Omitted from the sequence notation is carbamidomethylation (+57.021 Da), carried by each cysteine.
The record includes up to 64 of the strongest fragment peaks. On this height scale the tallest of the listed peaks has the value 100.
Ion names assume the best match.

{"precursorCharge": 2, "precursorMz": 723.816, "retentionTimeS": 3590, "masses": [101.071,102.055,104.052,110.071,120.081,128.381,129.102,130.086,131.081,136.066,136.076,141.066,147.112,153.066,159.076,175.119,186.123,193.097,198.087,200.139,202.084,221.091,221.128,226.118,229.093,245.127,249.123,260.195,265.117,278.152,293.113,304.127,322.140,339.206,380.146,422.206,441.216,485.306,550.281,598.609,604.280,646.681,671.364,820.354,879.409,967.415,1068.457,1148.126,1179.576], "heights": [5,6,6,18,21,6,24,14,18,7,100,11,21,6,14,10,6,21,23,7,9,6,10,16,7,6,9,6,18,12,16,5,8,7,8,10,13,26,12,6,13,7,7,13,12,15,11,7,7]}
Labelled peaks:
y1 +K	147.112
y2 +M	278.152
y3 +Y	441.216
y4 +Y	604.280
y6 +TD	820.354
y7 +F	967.415
y8 +T	1068.457
b2 +AS	159.076
y1-18	129.102
y1-17	130.086
b2-18	141.066
b3-18	198.087
a2	131.081
internal GY-28	193.097
internal GY	221.091
internal TF-28	221.128
internal TF	249.123
internal YT	265.117
internal GYT-18	304.127
internal GYT	322.140
internal TDY	380.146
imm(M)	104.052
imm(F)	120.081
imm(Y)	136.076
Top hit: ASGYTFTDYYMK (high)
Modified residues: none | Elemental formula: C67H91N13O21S | Matched intensity: 64% | Bonds covered: 8 of 11 | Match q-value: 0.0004 | Observed mass: 1445.617 Da | Residues the ladder does not order: A1-S2, G3-Y4, T7-D8

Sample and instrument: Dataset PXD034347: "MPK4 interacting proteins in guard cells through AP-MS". Biological source: Arabidopsis thaliana. Digested with trypsin. Fragment spectra were generated by HCD and measured on Q Exactive.